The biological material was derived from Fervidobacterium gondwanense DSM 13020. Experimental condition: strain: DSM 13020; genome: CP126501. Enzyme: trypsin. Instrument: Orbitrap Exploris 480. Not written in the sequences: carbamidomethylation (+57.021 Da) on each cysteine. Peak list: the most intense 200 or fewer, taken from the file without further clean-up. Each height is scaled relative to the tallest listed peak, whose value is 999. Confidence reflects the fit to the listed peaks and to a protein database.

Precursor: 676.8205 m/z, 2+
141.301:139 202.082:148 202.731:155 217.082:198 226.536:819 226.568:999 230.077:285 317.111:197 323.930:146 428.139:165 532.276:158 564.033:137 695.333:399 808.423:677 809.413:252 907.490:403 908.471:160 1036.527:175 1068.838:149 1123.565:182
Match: DNSEVLYIEDR
Match probability: 99%
Not ruled out: none
Monoisotopic mass: 1351.6256 Da | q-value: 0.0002 | Protein's organism: Fervidobacterium gondwanense | Neutral mass: 1351.626 Da | Order not fixed by the main ion series: D1-N2, I8-R11
Peak labels: 202.08: a2; 217.08: internal SE; 230.08: b2; 317.11: b3; 428.14: b4-H2O; 532.28: y4; 695.33: y5; 808.42: y6; 907.49: y7; 1036.53: y8; 1123.57: y9